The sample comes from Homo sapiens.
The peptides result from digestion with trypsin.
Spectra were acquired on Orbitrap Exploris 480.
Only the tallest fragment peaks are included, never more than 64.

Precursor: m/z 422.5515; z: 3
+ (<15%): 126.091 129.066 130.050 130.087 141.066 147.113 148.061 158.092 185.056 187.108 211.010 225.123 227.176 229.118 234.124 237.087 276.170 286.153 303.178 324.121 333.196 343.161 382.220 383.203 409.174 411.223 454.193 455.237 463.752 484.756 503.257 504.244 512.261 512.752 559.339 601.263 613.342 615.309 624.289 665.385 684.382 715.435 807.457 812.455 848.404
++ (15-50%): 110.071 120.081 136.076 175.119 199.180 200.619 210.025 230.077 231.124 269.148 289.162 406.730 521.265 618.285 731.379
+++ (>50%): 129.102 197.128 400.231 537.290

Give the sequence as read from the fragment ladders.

Precursor neutral mass is 1264.633 Da (m/z 422.5515, charge state 3+).

In the y series, reading runs from the C-terminus and begins at water plus a proton (19.018):
y1 175.119: +156.101 = R
y2 303.178: +128.059 = Q
y3 400.231: +97.053 = P
y4 537.290: +137.059 = H
y5 665.385: +128.095 = K
y6 812.455: +147.070 = F
Going from the last y ion to the whole peptide (MH+): 453.18 = a gap that this step does not resolve

b-ion ladder, read starting at the N-terminus, from a single proton (1.007):
b 225.123: +224.116 = a gap that this step does not resolve
b 454.193: +229.070 = a gap that fits D + N (order open)
b 601.263: +147.070 = F

From these steps alone: [224.116][229.070]FKHPQR.

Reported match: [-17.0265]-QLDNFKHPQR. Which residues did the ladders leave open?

[-17.0265]-QL accounts for the 224.116 gap (calc. 224.116).
DN accounts for the 229.070 gap (calc. 229.070).
Its calculated mass is 1264.631 Da, and the precursor gives 1264.633.

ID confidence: very strong
Labelled peaks:
175.119 y1
303.178 y2
400.231 y3
200.619 y3++
537.290 y4
269.148 y4++
665.385 y5
333.196 y5++
812.455 y6
406.730 y6++
463.752 y7++
521.265 y8++
225.123 b2
454.193 b4
601.263 b5
158.092 y1-NH3
286.153 y2-NH3
382.220 y3-H2O
383.203 y3-NH3
455.237 y7-NH3++
512.261 y8-H2O++
512.752 y8-NH3++
848.404 b7-H2O
197.128 a2
229.118 internal-LD
230.077 internal-DN
276.170 internal-FK
343.161 internal-LDN
110.071 immonium H
120.081 immonium F